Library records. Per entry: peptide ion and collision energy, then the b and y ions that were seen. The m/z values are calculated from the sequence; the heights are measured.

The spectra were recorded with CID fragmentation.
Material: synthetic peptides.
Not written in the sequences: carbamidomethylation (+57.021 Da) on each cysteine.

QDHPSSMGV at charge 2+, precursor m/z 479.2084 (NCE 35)
175.1077 ... 53% "y2"
244.0928 ... 2% "b2"
306.1482 ... 20% "y3"
381.1517 ... 20% "b3"
392.1581 ... 10% "b7²⁺"
393.1802 ... 10% "y4"
415.1791 ... 2% "y8²⁺"
420.6689 ... 100% "b8²⁺"
565.2365 ... 8% "b5"
577.2650 ... 30% "y6"
652.2686 ... 21% "b6"
714.3239 ... 5% "y7"
783.3090 ... 97% "b7"
829.3509 ... 2% "y8"
840.3305 ... 48% "b8"

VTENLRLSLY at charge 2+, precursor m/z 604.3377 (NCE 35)
182.0812 ... 18% "y1"
201.1234 ... 11% "b2"
295.1652 ... 46% "y2"
330.1660 ... 3% "b3"
382.1973 ... 7% "y3"
413.7427 ... 2% "b7²⁺"
439.7584 ... 5% "y7²⁺"
444.2089 ... 4% "b4"
457.2587 ... 11% "b8²⁺"
495.2813 ... 36% "y4"
504.2797 ... 6% "y8²⁺"
513.8007 ... 100% "b9²⁺"
554.8035 ... 18% "y9²⁺"
557.2930 ... 16% "b5"
651.3824 ... 38% "y5"
713.3940 ... 46% "b6"
764.4665 ... 14% "y6"
826.4781 ... 38% "b7"
878.5094 ... 26% "y7"
913.5101 ... 83% "b8"
1007.5520 ... 40% "y8"
1026.5942 ... 83% "b9"
1108.5997 ... 4% "y9"

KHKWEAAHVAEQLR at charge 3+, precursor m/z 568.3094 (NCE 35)
266.1612 ... 12% "b2"
416.2616 ... 12% "y3"
426.7379 ... 32% "y7²⁺"
494.7592 ... 24% "b8²⁺"
497.7751 ... 16% "y9²⁺"
544.2934 ... 56% "b9²⁺"
545.3042 ... 24% "y4"
580.3354 ... 8% "b4"
616.3413 ... 96% "y5"
644.3333 ... 8% "b11²⁺"
655.3360 ... 32% "y11²⁺"
709.3780 ... 8% "b5"
715.4097 ... 56% "y6"
719.3835 ... 68% "y12²⁺"
787.9130 ... 100% "y13²⁺"
851.4523 ... 8% "b7"
852.4686 ... 12% "y7"
1309.6648 ... 4% "y11"

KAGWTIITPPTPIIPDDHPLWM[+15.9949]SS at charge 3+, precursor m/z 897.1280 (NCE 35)
340.1173 ... 2% "y3"
443.2401 ... 2% "b4"
484.7818 ... 2% "b9²⁺"
526.1966 ... 6% "y4"
544.2878 ... 2% "b5"
552.2267 ... 2% "y9²⁺"
583.8320 ... 6% "b11²⁺"
600.7531 ... 19% "y10²⁺"
632.3585 ... 6% "b12²⁺"
639.2807 ... 4% "y5"
657.3719 ... 19% "b6"
688.9005 ... 29% "b13²⁺"
713.8372 ... 4% "y12²⁺"
736.3334 ... 62% "y6"
745.4425 ... 85% "b14²⁺"
762.3636 ... 58% "y13²⁺"
770.4559 ... 15% "b7"
793.9689 ... 4% "b15²⁺"
812.8875 ... 10% "y14²⁺"
851.4824 ... 8% "b16²⁺"
861.4138 ... 13% "y15²⁺"
871.5036 ... 50% "b8"
873.3923 ... 10% "y7"
909.9402 ... 31% "y16²⁺"
960.4641 ... 15% "y17²⁺"
968.5564 ... 12% "b9"
988.4193 ... 4% "y8"
1017.0060 ... 2% "y18²⁺"
1065.6091 ... 4% "b10"
1073.5481 ... 2% "y19²⁺"
1082.5938 ... 19% "b20²⁺"
1103.4463 ... 4% "y9"
1166.6569 ... 38% "b11"
1175.6333 ... 29% "b21²⁺"
1200.4990 ... 100% "y10"
1249.1510 ... 8% "b22²⁺"
1313.5830 ... 10% "y11"
1376.7937 ... 6% "b13"
1489.8777 ... 15% "b14"
1523.7198 ... 6% "y13"

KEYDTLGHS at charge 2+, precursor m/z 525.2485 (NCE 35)
243.1088 ... 7% "y2"
258.1448 ... 4% "b2"
300.1302 ... 12% "y3"
404.1978 ... 4% "b7²⁺"
413.2143 ... 4% "y4"
421.2082 ... 6% "b3"
461.2010 ... 3% "y8²⁺"
472.7273 ... 100% "b8²⁺"
514.2620 ... 25% "y5"
536.2351 ... 17% "b4"
629.2889 ... 9% "y6"
637.2828 ... 1% "b5"
750.3668 ... 12% "b6"
792.3522 ... 42% "y7"
807.3883 ... 22% "b7"
921.3948 ... 43% "y8"

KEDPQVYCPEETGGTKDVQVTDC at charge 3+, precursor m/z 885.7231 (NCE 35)
294.0754 ... 6% "y2"
373.1718 ... 2% "b3"
395.1231 ... 12% "y3"
494.1915 ... 5% "y4"
598.2831 ... 1% "b5"
622.2501 ... 6% "y5"
623.7740 ... 2% "b10²⁺"
640.7930 ... 2% "y12²⁺"
688.2953 ... 2% "b11²⁺"
697.3515 ... 7% "b6"
721.3185 ... 2% "y6"
738.8192 ... 4% "b12²⁺"
767.3300 ... 2% "b13²⁺"
795.8407 ... 1% "b14²⁺"
818.3619 ... 7% "y15²⁺"
836.3455 ... 1% "y7"
846.3645 ... 2% "b15²⁺"
860.4149 ... 7% "b7"
898.3773 ... 2% "y16²⁺"
910.4120 ... 2% "b16²⁺"
964.4404 ... 1% "y8"
967.9255 ... 3% "b17²⁺"
979.9089 ... 10% "y17²⁺"
1017.4597 ... 27% "b18²⁺"
1020.4455 ... 6% "b8"
1029.4431 ... 1% "y18²⁺"
1081.4890 ... 40% "b19²⁺"
1122.5095 ... 7% "y10"
1131.0232 ... 100% "b20²⁺"
1141.9988 ... 4% "y20²⁺"
1179.5310 ... 2% "y11"
1181.5470 ... 45% "b21²⁺"
1199.5123 ... 2% "y21²⁺"
1239.0604 ... 36% "b22²⁺"
1280.5787 ... 1% "y12"
1375.5835 ... 1% "b11"

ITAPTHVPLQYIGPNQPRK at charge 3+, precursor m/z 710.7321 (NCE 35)
215.1390 ... 1% "b2"
286.1761 ... 2% "b3"
370.2141 ... 11% "y6²⁺"
383.2289 ... 1% "b4"
398.7249 ... 21% "y7²⁺"
400.2667 ... 13% "y3"
455.2669 ... 11% "y8²⁺"
465.7740 ... 2% "b9²⁺"
528.3253 ... 6% "y4"
529.8033 ... 8% "b10²⁺"
536.7985 ... 5% "y9²⁺"
600.8278 ... 9% "y10²⁺"
611.3350 ... 24% "b11²⁺"
621.3355 ... 6% "b6"
642.3682 ... 5% "y5"
657.3699 ... 2% "y11²⁺"
667.8770 ... 9% "b12²⁺"
696.3877 ... 13% "b13²⁺"
705.8962 ... 2% "y12²⁺"
720.4039 ... 8% "b7"
739.4210 ... 34% "y6"
755.4304 ... 24% "y13²⁺"
796.4424 ... 84% "y7"
801.9355 ... 2% "b15²⁺"
817.4567 ... 2% "b8"
823.9599 ... 18% "y14²⁺"
865.9648 ... 6% "b16²⁺"
874.4838 ... 12% "y15²⁺"
909.5265 ... 20% "y8"
914.4912 ... 7% "b17²⁺"
923.0101 ... 100% "y16²⁺"
930.5407 ... 5% "b9"
958.5287 ... 61% "y17²⁺"
992.5418 ... 9% "b18²⁺"
1009.0526 ... 22% "y18²⁺"
1058.5994 ... 11% "b10"
1072.5898 ... 12% "y9"
1200.6484 ... 2% "y10"
1221.6626 ... 9% "b11"
1334.7467 ... 5% "b12"
1391.7682 ... 4% "b13"
1410.7852 ... 8% "y12"